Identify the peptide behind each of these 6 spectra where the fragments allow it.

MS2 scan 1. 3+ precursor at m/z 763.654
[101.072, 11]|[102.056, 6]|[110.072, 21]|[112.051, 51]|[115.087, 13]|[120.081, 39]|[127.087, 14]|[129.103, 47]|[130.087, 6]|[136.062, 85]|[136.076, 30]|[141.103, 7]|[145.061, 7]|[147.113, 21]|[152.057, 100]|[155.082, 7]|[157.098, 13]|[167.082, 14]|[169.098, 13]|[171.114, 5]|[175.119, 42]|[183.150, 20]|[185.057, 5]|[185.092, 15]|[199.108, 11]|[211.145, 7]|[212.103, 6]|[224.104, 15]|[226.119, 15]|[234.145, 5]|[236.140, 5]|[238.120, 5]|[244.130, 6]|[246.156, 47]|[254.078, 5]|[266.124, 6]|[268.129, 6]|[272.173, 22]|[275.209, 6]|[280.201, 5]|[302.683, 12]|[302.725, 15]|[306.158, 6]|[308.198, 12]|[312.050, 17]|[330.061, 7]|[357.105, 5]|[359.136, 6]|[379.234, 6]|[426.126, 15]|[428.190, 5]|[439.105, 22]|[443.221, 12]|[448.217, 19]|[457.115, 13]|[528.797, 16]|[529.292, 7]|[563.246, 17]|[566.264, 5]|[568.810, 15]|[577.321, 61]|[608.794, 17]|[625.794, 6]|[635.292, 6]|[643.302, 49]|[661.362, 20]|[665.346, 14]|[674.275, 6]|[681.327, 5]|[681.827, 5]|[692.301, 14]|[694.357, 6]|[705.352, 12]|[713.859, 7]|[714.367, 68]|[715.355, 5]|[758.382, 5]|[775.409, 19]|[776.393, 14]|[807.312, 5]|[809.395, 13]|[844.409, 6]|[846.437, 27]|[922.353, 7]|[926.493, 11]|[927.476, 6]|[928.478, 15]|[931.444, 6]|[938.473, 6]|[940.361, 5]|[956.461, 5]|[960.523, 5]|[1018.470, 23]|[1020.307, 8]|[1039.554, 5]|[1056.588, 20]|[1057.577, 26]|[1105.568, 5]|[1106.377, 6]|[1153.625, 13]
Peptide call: DGSDS[Phospho]PSGSVS[Phospho]PPIANGTNNKK 25%; or DGSDS[Phospho]PS[Phospho]GSVSPPIANGTNNKK 15%; or DGS[Phospho]DS[Phospho]PSGSVSPPIANGTNNKK 10%; or DGSDS[Phospho]PSGS[Phospho]VSPPIANGTNNKK 10%
The site of the modification is ambiguous.
Ions assigned, assuming the first: 147.113 y1+; 275.209 y2+; 661.362 y6+; 775.409 y7+; 846.437 y8+; 1056.588 y10+; 528.797 y10++; 1153.625 y11+; 577.321 y11++; 129.103 y1-H2O+; 130.087 y1-NH3+; 758.382 y7-NH3+; 1039.554 y10-NH3+; 568.810 y11-NH3++; 357.105 b4-H2O+; 145.061 a2+

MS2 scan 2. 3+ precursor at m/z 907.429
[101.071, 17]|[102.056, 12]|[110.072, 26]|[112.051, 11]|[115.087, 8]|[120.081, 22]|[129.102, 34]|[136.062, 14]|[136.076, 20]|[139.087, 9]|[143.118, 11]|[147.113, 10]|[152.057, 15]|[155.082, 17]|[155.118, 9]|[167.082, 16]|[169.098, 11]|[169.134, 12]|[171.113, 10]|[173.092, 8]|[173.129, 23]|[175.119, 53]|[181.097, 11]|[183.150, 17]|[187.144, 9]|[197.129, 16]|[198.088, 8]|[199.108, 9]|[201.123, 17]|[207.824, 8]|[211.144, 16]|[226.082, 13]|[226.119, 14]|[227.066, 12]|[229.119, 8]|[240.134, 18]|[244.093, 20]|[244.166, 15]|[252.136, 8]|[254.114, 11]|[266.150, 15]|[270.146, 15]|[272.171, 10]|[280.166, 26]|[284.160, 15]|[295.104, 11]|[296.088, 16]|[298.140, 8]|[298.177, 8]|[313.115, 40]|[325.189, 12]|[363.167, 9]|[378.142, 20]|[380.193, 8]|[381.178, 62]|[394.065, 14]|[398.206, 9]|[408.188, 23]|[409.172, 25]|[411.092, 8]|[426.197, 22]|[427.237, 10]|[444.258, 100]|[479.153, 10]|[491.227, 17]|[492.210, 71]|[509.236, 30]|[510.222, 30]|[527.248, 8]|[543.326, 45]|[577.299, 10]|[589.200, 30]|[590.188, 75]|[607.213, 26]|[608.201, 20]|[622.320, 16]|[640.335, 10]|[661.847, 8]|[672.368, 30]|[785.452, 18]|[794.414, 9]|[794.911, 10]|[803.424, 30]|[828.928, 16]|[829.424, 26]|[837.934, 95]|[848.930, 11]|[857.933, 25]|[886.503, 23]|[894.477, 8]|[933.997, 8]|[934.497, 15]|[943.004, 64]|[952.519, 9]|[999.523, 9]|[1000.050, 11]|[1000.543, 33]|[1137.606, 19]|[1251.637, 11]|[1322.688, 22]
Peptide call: QDS[Phospho]LTIPLS[Phospho]PSVANHNTIEVPATR 95%
PTMs: phosphorylation on S3 and phosphorylation on S9
Source protein: HAD-superfamily hydrolase (cut-1, V5IM63)
Position in protein: 62-85
Ions assigned: 175.119 y1+; 444.258 y4+; 543.326 y5+; 272.171 y5++; 672.368 y6+; 785.452 y7+; 886.503 y8+; 1000.543 y9+; 1137.606 y10+; 1251.637 y11+; 1322.688 y12+; 661.847 y12++; 803.424 y15++; 244.093 b2+; 411.092 b3+; 794.414 y15-H2O++; 794.911 y15-NH3++; 837.934 y16-H3PO4++; 894.477 y17-H3PO4++; 943.004 y18-H3PO4++; 226.082 b2-H2O+; 227.066 b2-NH3+; 313.115 b3-H3PO4+; 394.065 b3-NH3+; 426.197 b4-H3PO4+; 527.248 b5-H3PO4+; 607.213 b5-H2O+; 608.201 b5-NH3+; 640.335 b6-H3PO4+; 101.071 a1+; 143.118 VA-CO internal; 155.082 AT-H2O internal; 169.098 PA internal; 169.134 VP-CO internal; 171.113 VA internal; 173.092 AT internal; 183.150 IP-CO internal; 197.129 VP internal; 201.123 EV-CO internal; 211.144 IP internal; 229.119 EV internal; 252.136 PAT-H2O internal; 266.150 PSV-H2O internal; 270.146 PAT internal; 284.160 PSV internal; 378.142 PLS[Phospho] internal; 491.227 IPLS[Phospho] internal; 102.056 imm(E); 110.072 imm(H)

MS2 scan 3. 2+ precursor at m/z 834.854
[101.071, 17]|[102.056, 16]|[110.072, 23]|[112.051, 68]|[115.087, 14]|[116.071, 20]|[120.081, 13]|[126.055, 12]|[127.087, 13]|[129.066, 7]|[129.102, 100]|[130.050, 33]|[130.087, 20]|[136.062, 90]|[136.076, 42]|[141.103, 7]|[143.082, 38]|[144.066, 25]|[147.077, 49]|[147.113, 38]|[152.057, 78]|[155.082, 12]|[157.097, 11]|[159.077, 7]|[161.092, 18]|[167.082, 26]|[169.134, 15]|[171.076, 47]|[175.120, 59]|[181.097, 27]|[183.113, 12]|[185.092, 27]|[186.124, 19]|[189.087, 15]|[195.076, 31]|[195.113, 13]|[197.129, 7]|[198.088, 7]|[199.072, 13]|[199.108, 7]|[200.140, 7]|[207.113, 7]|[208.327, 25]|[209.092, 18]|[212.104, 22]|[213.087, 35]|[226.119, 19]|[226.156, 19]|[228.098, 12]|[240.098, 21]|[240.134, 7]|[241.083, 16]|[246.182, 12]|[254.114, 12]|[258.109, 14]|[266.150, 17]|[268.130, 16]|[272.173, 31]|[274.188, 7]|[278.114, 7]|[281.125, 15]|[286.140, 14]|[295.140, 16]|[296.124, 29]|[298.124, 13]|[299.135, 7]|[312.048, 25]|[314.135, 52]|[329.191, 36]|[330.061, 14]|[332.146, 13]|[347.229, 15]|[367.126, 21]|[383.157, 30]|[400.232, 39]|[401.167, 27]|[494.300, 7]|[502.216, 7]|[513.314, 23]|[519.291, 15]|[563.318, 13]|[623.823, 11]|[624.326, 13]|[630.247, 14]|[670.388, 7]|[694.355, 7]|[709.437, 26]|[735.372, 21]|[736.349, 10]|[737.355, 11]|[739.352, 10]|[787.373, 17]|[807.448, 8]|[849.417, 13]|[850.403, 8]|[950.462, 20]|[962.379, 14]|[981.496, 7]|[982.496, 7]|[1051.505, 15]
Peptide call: [Acetyl]-TSTSTTTNGDS[Phospho]FTVK 98%
PTMs: acetylation on the N-terminus and phosphorylation on S11
Source protein: Probable pyridoxal 5'-phosphate synthase subunit pdx-1 (pdx-1, Q9C1K6)
Position in protein: 2-16
Ions assigned: 147.113 y1+; 246.182 y2+; 347.229 y3+; 494.300 y4+; 144.066 b1+; 332.146 b3+; 129.102 y1-H2O+; 130.087 y1-NH3+; 563.318 y5-H3PO4+; 735.372 y7-H3PO4+; 849.417 y8-H3PO4+; 950.462 y9-H3PO4+; 1051.505 y10-H3PO4+; 213.087 b2-H2O+; 314.135 b3-H2O+; 401.167 b4-H2O+; 502.216 b5-H2O+; 116.071 a1+; 120.081 imm(F)

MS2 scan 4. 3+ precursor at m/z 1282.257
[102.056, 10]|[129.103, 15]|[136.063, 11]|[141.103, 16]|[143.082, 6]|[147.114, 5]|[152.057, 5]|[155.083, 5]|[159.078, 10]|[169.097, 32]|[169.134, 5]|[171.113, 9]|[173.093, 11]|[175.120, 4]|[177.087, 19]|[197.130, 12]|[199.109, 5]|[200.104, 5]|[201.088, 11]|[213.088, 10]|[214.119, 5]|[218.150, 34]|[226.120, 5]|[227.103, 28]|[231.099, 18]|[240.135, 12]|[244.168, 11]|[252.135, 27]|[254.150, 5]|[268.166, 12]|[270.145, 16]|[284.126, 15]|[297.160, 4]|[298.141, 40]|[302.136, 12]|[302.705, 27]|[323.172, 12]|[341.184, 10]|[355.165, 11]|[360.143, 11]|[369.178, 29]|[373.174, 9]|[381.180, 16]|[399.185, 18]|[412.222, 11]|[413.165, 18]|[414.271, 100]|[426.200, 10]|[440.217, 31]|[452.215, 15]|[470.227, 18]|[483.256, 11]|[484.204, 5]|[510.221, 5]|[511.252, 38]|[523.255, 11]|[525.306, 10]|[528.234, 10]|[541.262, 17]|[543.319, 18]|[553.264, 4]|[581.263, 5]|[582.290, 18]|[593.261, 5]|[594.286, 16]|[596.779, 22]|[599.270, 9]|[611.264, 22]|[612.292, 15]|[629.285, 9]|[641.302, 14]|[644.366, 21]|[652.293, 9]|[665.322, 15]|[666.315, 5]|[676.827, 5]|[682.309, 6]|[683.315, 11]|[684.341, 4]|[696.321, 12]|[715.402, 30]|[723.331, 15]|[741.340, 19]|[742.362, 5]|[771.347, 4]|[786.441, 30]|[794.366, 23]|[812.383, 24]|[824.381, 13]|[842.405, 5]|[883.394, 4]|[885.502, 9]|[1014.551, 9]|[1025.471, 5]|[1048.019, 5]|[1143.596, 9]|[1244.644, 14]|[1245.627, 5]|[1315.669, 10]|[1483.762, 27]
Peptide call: APEAAAATEPATEAAAET[Phospho]PATEETPAATEEVAATEPVAK 50%; or APEAAAATEPATEAAAETPATEET[Phospho]PAATEEVAATEPVAK 40%; or APEAAAATEPATEAAAETPAT[Phospho]EETPAATEEVAATEPVAK 5%
The site of the modification is ambiguous.
Source protein: PH domain-containing protein (NCU00935, Q7SFB2)
Position in protein: 237-275
Ions assigned, assuming the first: 147.114 y1+; 218.150 y2+; 414.271 y4+; 543.319 y5+; 644.366 y6+; 715.402 y7+; 786.441 y8+; 885.502 y9+; 1014.551 y10+; 1143.596 y11+; 1244.644 y12+; 1315.669 y13+; 1483.762 y15+; 169.097 b2+; 298.141 b3+; 369.178 b4+; 440.217 b5+; 511.252 b6+; 582.290 b7+; 812.383 b9+; 129.103 y1-H2O+; 525.306 y5-H2O+; 1048.019 y21-NH3++; 665.322 b8-H2O+; 794.366 b9-H2O+; 141.103 a2+; 270.145 a3+; 341.184 a4+; 412.222 a5+; 483.256 a6+; 143.082 AA internal; 155.083 AT-H2O internal; 169.134 PV-CO internal; 171.113 VA internal; 173.093 AT internal; 197.130 PV internal; 199.109 TP internal; 201.088 EA internal; 213.088 TE-H2O internal; 214.119 AAA internal; 227.103 PE internal; 231.099 TE internal; 240.135 PAA internal; 268.166 PVA internal; 284.126 ATE-H2O internal; 302.136 ATE internal; 360.143 TEE internal; 373.174 AATE internal; 470.227 PATEA internal; 528.234 PATEE internal; 541.262 PATEAA internal; 599.270 PAATEE internal; 629.285 PATEET internal; 102.056 imm(E)

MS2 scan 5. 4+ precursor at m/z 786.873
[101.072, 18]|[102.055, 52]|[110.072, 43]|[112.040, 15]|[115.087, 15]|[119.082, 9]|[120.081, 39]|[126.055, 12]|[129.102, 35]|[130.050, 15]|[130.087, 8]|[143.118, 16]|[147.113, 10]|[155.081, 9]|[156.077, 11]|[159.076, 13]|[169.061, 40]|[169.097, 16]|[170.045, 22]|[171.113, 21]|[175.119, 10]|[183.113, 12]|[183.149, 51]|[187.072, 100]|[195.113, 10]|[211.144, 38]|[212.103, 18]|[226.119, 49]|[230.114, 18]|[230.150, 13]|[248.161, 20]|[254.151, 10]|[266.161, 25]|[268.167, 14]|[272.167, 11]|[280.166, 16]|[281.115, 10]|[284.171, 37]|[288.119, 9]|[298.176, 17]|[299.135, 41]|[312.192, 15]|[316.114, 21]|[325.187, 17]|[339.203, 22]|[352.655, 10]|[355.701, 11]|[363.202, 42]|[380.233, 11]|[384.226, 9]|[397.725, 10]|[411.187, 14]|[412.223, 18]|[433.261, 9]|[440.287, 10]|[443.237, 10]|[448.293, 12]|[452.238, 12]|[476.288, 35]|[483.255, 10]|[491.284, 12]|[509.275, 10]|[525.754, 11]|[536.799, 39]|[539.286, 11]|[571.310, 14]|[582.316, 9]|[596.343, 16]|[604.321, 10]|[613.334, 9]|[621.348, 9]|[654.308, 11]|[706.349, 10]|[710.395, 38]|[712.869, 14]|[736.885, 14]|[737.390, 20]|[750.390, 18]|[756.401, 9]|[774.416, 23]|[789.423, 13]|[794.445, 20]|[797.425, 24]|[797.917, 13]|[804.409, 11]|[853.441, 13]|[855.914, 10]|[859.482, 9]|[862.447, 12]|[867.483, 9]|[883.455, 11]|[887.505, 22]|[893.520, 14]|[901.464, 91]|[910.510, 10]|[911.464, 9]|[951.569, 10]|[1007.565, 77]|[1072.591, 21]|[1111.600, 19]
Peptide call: [Acetyl]-SGEPLT[Phospho]KVDSAVQGLEATS[Phospho]PPKESHIHK 45%; or [Acetyl]-SGEPLTKVDS[Phospho]AVQGLEATS[Phospho]PPKESHIHK 40%
The site of the modification is ambiguous.
Source protein: DUF6699 domain-containing protein (NCU05498, Q7S6U1)
Position in protein: 2-29
Ions assigned, assuming the first: 147.113 y1+; 284.171 y2+; 621.348 y5+; 750.390 y6+; 1072.591 y9+; 536.799 y9++; 855.914 y15++; 130.050 b1+; 187.072 b2+; 316.114 b3+; 129.102 y1-H2O+; 130.087 y1-NH3+; 266.161 y2-H2O+; 380.233 y3-NH3+; 604.321 y5-NH3+; 571.310 y10-H3PO4++; 169.061 b2-H2O+; 737.390 b7-H3PO4+; 102.055 a1+; 159.076 a2+; 288.119 a3+; 539.286 PPKES internal; 101.072 imm(Q); 110.072 imm(H)

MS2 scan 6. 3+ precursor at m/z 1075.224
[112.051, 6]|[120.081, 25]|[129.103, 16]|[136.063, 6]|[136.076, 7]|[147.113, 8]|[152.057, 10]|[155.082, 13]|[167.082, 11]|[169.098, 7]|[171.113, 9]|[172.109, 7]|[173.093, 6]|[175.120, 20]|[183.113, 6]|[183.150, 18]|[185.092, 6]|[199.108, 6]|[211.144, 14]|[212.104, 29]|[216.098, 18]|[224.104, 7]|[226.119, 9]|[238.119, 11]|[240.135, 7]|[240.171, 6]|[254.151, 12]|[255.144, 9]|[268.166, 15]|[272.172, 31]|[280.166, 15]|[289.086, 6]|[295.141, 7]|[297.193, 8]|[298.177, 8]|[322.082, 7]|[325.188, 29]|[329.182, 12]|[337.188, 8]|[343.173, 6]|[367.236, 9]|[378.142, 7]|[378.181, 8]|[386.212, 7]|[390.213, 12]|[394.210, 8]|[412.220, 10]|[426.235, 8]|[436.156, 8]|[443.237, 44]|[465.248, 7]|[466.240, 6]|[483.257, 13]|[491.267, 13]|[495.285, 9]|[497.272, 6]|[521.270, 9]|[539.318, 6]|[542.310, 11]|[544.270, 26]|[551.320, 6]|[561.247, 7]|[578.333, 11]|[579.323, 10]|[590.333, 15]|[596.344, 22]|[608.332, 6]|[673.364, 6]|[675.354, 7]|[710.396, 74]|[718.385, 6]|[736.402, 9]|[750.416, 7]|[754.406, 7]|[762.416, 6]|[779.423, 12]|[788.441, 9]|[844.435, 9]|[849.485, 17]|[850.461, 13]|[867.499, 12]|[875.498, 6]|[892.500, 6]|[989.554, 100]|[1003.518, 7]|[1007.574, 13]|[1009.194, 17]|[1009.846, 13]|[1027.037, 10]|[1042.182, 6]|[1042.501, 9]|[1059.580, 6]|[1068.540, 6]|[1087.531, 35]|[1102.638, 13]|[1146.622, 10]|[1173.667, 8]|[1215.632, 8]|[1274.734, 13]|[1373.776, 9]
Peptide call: VATPNISALPLS[Phospho]PGSPGIVTAIPLS[Phospho]PAVGNPR 45%; or VATPNISALPLSPGS[Phospho]PGIVTAIPLS[Phospho]PAVGNPR 40%; or VATPNISALPLSPGSPGIVT[Phospho]AIPLS[Phospho]PAVGNPR 15%
The site of the modification is ambiguous.
Source protein: Uncharacterized protein (NCU07192, Q1K5V2)
Position in protein: 65-96
Ions assigned, assuming the first: 175.120 y1+; 272.172 y2+; 386.212 y3+; 443.237 y4+; 542.310 y5+; 710.396 y7+; 1087.531 y10+; 544.270 y10++; 171.113 b2+; 483.257 b5+; 596.344 b6+; 754.406 b8+; 867.499 b9+; 255.144 y2-NH3+; 779.423 y8-H3PO4+; 390.213 y8-H3PO4++; 892.500 y9-H3PO4+; 989.554 y10-H3PO4+; 495.285 y10-H3PO4++; 1102.638 y11-H3PO4+; 1173.667 y12-H3PO4+; 1274.734 y13-H3PO4+; 254.151 b3-H2O+; 465.248 b5-H2O+; 578.333 b6-H2O+; 736.402 b8-H2O+; 849.485 b9-H2O+; 850.461 b9-NH3+; 155.082 PG internal; 167.082 SP-H2O internal; 169.098 PA internal; 173.093 AT internal; 183.150 LP-CO internal; 185.092 SP internal; 199.108 TP internal; 211.144 LP internal; 212.104 PN internal; 268.166 PGI internal; 322.082 S[Phospho]PG internal; 325.188 PNI internal; 367.236 PGIV internal; 378.142 PLS[Phospho] internal; 412.220 PNIS internal; 426.235 TPNI internal; 539.318 PGIVTA internal

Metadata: Organism: Neurospora crassa. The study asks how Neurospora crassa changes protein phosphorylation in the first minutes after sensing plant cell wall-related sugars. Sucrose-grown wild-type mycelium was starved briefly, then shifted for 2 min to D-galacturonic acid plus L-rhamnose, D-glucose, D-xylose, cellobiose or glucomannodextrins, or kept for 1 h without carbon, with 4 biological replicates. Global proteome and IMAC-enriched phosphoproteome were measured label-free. The protease used was trypsin. Spectra were acquired on Q Exactive.